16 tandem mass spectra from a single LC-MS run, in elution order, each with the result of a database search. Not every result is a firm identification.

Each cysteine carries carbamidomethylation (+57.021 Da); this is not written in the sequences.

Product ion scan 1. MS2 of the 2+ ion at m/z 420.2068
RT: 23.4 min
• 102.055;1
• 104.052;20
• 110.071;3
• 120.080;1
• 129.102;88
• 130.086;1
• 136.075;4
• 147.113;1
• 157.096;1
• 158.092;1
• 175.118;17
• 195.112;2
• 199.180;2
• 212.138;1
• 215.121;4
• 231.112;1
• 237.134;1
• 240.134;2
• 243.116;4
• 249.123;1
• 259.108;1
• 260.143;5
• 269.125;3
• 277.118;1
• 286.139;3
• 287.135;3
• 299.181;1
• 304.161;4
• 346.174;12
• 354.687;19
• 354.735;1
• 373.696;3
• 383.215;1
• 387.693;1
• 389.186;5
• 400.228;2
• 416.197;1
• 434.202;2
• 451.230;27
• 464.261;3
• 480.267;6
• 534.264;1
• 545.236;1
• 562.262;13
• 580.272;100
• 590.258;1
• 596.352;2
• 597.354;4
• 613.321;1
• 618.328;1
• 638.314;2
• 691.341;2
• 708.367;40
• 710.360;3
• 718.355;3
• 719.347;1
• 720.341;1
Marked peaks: no ion series assigned
Peptide matches: unknown

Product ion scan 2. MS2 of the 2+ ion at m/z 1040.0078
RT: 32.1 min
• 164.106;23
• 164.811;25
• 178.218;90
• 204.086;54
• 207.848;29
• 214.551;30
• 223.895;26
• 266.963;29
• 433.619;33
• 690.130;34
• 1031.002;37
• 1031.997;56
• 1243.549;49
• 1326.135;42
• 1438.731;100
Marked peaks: no ion series assigned
Peptide matches: not identified

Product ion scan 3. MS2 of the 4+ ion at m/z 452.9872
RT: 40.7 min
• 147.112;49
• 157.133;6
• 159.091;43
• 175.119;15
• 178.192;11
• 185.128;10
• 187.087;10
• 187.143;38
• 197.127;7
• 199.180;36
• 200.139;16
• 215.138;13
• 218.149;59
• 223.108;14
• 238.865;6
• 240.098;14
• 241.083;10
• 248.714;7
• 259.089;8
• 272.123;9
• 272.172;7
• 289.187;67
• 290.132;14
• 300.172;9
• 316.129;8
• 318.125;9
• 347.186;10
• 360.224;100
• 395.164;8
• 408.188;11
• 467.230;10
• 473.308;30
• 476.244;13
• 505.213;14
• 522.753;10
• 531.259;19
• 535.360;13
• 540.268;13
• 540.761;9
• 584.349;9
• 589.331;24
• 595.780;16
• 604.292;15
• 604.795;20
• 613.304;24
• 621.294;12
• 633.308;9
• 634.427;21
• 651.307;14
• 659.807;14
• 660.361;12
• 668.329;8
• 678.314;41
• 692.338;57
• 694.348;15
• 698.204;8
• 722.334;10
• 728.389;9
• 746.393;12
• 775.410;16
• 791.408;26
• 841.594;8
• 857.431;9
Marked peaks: y1 (147.112), y2 (218.149), y3 (289.187), y4 (360.224), y5 (473.308), b3 (395.164), b8++ (540.268), b9++ (604.795), b13+++ (531.259), y2-H2O (200.139), y6-NH3 (584.349), b2-H2O (240.098), b2-NH3 (241.083), b4-H2O (505.213), b5-H2O (633.308), b6-H2O (746.393), b7-NH3++ (467.230), b9-H2O++ (595.780), b10-H2O++ (659.807), internal LA-CO (157.133), internal LA (185.128), internal LW (300.172), internal WE (316.129), immonium W (159.091)
Peptide matches:
- EQHQKLWEEQLAAAK (99%)
Error: -1.1 ppm | Matched intensity: 49% | Species: Homo sapiens

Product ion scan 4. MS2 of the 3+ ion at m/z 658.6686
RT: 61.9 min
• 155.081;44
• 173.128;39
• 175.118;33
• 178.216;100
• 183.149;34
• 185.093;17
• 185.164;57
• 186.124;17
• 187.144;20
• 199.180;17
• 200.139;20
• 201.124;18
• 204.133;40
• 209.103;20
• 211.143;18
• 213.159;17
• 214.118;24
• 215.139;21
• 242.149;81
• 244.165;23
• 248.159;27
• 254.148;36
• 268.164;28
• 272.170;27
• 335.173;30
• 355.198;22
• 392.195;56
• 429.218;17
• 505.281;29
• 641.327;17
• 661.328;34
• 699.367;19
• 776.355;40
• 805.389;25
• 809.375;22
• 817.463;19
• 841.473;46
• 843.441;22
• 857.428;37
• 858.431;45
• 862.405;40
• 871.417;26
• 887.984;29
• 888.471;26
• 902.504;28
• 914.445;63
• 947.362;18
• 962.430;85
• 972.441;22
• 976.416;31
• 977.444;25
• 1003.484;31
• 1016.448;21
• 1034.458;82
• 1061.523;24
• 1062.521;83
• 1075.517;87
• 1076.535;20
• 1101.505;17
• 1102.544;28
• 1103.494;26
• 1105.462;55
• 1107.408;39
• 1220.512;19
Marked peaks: y2 (204.133), y3 (335.173), y4 (392.195), y5 (505.281), y8 (805.389), y9 (862.405), y10 (977.444), y11 (1034.458), b9 (841.473), b20++ (914.445), y2-H2O (186.124), y11-H2O (1016.448), y18-H2O++ (809.375), internal GVG (214.118), internal IPG (268.164), internal PGIS (355.198)
Peptide matches:
- KIPGISSTGVGDGGNELGMGK (99%)
Error: -2.4 ppm | Matched intensity: 26% | Species: Homo sapiens
Another precursor seems to contribute: LQIWDTAGQER, 2+, precursor 658.83. Ions: y1 (175.118), b2 (242.149), y6 (661.328), y7 (776.355), y8 (962.430), y9 (1075.517)

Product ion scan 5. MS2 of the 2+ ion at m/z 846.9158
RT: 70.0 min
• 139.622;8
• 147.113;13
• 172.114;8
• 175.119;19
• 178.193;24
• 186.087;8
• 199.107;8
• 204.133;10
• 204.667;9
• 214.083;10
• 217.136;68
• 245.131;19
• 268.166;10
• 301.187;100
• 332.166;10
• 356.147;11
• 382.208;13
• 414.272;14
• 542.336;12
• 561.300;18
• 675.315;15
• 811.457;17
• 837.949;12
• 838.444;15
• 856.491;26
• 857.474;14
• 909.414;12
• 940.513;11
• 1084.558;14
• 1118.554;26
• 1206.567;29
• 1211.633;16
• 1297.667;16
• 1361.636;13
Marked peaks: no ion series assigned
Peptide matches: unassigned

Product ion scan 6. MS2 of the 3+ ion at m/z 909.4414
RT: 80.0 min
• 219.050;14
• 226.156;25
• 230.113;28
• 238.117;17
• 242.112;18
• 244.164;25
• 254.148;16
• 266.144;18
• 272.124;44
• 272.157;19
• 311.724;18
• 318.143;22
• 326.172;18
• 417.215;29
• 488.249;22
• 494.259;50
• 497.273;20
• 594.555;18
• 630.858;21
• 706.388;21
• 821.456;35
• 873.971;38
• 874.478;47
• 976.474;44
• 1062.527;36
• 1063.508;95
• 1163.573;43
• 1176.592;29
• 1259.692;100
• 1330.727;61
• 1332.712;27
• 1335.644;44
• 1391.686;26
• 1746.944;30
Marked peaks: y4 (494.259), y7 (821.456), y11 (1259.692), y12 (1330.727), y16 (1746.944), y16++ (873.971), b3 (272.124), y13-H2O++ (706.388), internal PGY (318.143), internal PEV (326.172), internal PGYV (417.215), internal PGYVA (488.249), y16++ 13C (874.478)
Peptide matches:
- GDVMSTACGTPGYVAPEVLAQKPYSK (60%)

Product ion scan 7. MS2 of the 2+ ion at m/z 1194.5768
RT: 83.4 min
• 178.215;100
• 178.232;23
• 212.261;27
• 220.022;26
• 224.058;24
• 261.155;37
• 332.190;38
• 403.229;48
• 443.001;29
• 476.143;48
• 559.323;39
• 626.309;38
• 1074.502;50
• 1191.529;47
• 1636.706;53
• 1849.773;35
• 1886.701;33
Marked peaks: y2 (261.155), y3 (332.190), y4 (403.229), y6 (559.323), y11 (1191.529), y15 (1636.706), y17 (1849.773), internal PSLNVD (626.309)
Peptide matches:
- KIPSLNVDCAVLDCEDGVAANK (90%)
Error: -3.0 ppm | Matched intensity: 48% | Species: Homo sapiens

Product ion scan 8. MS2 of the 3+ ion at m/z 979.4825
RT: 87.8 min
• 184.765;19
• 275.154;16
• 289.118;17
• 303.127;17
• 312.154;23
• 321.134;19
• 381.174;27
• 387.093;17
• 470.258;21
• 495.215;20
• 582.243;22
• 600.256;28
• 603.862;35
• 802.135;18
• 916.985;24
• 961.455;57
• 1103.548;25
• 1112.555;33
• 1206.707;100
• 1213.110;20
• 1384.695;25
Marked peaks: y3 (470.258), y9 (1206.707), y9++ (603.862), y19++ (1112.555), b3 (312.154), b6 (600.256), y15-H2O++ (916.985), y19-H2O++ (1103.548), b4-H2O (381.174), b5-H2O (495.215), b6-H2O (582.243)
Peptide matches:
- [-17.0265]-QVTSNSLSGTQEDGLDDPRLEKLWHK (60%)

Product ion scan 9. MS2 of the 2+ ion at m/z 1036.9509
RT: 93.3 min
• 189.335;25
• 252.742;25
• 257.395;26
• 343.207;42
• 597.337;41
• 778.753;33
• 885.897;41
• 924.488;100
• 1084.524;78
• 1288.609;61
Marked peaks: y3 (343.207), y9 (924.488), y10 (1084.524), y12 (1288.609), y17++ (885.897)
Peptide matches:
- [+42.0106]-MEPAGPCGFCPAGEVQPAR (90%)
Error: -2.0 ppm | Matched intensity: 68% | Species: Homo sapiens

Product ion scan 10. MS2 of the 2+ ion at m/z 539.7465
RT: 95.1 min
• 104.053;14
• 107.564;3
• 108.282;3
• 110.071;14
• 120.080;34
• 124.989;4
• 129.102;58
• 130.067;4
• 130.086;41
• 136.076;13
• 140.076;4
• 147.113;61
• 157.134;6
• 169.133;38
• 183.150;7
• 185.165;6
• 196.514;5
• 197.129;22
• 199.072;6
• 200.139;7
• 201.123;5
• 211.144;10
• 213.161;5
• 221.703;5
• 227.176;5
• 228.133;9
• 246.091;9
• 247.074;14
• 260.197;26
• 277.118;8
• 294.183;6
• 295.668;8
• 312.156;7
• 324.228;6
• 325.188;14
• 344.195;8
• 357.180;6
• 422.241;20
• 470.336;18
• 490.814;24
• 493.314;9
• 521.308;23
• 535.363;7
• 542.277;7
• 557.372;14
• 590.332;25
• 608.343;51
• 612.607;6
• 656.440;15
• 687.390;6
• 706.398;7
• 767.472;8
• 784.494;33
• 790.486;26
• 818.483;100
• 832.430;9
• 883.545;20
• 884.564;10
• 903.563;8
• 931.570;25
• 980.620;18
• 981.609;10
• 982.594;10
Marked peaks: no ion series assigned
Peptide matches: not identified

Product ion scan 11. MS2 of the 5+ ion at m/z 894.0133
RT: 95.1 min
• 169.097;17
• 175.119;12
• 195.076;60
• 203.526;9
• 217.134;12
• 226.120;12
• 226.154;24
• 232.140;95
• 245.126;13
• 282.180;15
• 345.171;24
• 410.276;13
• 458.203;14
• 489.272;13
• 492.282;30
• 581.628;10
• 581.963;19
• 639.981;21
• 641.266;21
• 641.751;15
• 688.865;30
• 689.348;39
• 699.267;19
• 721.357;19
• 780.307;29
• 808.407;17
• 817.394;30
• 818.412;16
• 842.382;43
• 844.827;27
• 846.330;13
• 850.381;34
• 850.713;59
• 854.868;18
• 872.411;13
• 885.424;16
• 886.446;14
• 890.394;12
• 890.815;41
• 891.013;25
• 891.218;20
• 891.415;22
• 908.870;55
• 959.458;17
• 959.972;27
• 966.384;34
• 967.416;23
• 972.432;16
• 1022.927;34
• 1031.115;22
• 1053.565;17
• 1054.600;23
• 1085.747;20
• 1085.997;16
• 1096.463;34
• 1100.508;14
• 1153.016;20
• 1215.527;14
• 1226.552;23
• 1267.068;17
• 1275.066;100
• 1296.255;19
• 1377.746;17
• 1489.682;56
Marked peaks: y1 (175.119), y2 (232.140), y6++ (345.171), y11++ (641.266), y13++ (780.307), y14++ (844.827), y15++ (908.870), y16++ (966.384), y17++ (1022.927), y18++ (1096.463), y19++ (1153.016), y20++ (1226.552), y21++ (1275.066), y21+++ (850.381), b2 (226.154), b4 (410.276), b14++ (688.865), b16++ (817.394), b18++ (959.458), b18+++ (639.981), b20+++ (721.357), y4-H2O (458.203), b16-H2O++ (808.407), internal PA (169.097), internal PAL (282.180), internal LFLD (489.272), y21+++ 13C (850.713)
Peptide matches:
- KPALTAIEGTAHGEPCHFPFLFLDKEYDECTSDGREDGR (90%)
Error: -1.8 ppm | Matched intensity: 51% | Species: Homo sapiens

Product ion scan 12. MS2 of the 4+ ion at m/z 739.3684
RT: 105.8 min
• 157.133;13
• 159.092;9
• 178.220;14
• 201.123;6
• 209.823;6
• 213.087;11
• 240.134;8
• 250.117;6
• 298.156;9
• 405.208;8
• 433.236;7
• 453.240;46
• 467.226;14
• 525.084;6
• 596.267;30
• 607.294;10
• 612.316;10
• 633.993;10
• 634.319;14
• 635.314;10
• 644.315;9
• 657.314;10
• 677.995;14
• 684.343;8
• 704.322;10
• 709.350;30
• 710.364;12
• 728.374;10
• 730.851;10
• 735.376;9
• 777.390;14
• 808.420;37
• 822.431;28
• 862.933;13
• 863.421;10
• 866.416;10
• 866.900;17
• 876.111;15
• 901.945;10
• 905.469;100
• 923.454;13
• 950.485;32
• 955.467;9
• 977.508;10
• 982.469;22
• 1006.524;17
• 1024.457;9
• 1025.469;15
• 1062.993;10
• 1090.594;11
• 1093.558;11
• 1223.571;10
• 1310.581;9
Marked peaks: y8 (808.420), y9 (905.469), y9++ (453.240), y10 (1006.524), y11 (1093.558), y17++ (866.416), b4 (467.226), b5 (596.267), b6 (709.350), b7 (822.431), b8 (982.469), b10++ (612.316), b15++ (862.933), y12-NH3++ (607.294), b2-H2O (213.087), internal TV (201.123)
Peptide matches:
- [+42.0106]-STVHEILCKLSLEGDHSTPPSAYGSVK (90%)
Error: -1.6 ppm | Matched intensity: 49%

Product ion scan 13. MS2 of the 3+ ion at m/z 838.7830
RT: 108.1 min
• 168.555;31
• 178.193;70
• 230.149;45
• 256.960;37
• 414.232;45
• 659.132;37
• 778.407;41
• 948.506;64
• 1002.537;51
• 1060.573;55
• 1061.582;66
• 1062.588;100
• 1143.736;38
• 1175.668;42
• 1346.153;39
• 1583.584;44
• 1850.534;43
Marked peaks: y6 (778.407), y8 (948.506), b4 (414.232)
Peptide matches:
- [+42.0106]-ATKAVCVLKGDGPVQGIINFEQK (60%)

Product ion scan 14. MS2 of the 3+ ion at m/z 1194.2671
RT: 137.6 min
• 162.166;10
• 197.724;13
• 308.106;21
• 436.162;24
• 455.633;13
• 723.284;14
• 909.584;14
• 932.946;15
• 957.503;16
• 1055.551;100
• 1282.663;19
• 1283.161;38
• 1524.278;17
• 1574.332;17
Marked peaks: y10 (1055.551), y23++ (1282.663), b2 (308.106), b3 (436.162), y23++ 13C (1283.161)
Peptide matches:
- FCQVNTGPLPLLGQSEPEKWMLPPQGAISETR (60%)

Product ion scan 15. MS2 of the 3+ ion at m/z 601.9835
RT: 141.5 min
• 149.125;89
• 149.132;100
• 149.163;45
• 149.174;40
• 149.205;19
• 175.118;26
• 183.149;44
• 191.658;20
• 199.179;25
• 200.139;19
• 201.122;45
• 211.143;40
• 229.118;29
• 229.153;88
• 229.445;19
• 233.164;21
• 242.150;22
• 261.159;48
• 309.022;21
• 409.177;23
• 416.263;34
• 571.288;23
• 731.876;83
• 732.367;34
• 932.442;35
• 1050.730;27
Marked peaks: no ion series assigned
Peptide matches: none found

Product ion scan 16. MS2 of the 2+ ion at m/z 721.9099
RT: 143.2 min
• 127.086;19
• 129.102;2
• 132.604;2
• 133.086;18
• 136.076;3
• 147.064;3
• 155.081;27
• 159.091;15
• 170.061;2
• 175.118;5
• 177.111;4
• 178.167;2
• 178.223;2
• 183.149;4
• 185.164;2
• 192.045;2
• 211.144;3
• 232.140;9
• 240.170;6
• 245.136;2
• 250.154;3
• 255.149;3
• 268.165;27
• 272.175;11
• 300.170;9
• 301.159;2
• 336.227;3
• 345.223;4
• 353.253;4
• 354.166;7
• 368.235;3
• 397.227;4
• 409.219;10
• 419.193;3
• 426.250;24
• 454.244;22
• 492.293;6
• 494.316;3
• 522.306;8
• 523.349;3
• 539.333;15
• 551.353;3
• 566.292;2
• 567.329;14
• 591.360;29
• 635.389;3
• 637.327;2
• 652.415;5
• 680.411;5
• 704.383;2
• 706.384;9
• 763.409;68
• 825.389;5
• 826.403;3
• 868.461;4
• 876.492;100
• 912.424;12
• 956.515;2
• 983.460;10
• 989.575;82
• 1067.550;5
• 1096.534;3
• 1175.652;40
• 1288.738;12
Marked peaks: no ion series assigned
Peptide matches: no peptide assigned

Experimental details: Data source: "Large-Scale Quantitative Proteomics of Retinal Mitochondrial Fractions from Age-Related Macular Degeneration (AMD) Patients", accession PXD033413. In terms of species, the sample is from Homo sapiens. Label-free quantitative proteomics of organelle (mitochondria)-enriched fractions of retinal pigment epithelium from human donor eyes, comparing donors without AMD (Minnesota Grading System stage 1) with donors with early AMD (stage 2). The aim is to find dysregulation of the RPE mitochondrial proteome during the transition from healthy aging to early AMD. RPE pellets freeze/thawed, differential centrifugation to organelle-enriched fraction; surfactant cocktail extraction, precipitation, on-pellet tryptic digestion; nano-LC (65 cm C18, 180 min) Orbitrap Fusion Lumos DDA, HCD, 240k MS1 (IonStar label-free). Sample conditions: material: retinal pigment epithelium, organelle-enriched fraction; clinical group: no AMD (Minnesota Grading System stage 1). Peptides were generated by digestion with trypsin. Acquired on Orbitrap Fusion Lumos.